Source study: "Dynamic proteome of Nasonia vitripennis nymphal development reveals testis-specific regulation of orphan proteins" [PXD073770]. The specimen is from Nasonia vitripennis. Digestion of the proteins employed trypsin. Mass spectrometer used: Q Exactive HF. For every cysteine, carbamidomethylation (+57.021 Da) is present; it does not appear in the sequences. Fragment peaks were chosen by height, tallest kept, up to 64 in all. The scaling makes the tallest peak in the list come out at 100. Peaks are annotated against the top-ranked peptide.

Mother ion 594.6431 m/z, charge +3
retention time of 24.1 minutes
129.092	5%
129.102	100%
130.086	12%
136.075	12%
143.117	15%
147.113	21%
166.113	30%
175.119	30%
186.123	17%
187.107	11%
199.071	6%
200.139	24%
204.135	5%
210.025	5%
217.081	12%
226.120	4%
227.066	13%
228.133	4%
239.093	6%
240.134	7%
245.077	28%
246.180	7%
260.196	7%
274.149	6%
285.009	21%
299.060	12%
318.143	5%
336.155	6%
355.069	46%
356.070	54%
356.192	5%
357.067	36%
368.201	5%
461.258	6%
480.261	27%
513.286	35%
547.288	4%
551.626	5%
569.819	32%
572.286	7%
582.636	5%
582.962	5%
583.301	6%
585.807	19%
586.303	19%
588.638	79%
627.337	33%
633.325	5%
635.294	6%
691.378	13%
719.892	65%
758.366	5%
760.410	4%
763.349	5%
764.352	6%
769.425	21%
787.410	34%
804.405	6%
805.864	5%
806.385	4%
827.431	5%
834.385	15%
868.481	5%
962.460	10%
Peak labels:
175.119  y(1)
166.113  y(2)++
547.288  y(4)
274.149  y(4)++
569.819  y(9)++
627.337  y(10)++
691.378  y(11)++
719.892  y(12)++
480.261  y(12)+++
769.425  y(13)++
513.286  y(13)+++
551.626  y(14)+++
245.077  b(2)
804.405  b(14)++
227.066  b(2)-H2O
217.081  a(2)
588.638  p-H2O+++
Ranked matches:
* EDVGKDHLLVESERR (very high)
Modified residues: none; Elemental formula: C74H124N24O27; Error: +0.4 ppm; Share of listed intensity explained: 41%; Precursor neutral mass: 1780.907 Da; Order not fixed by the main ion series: H7-E11, S12-E13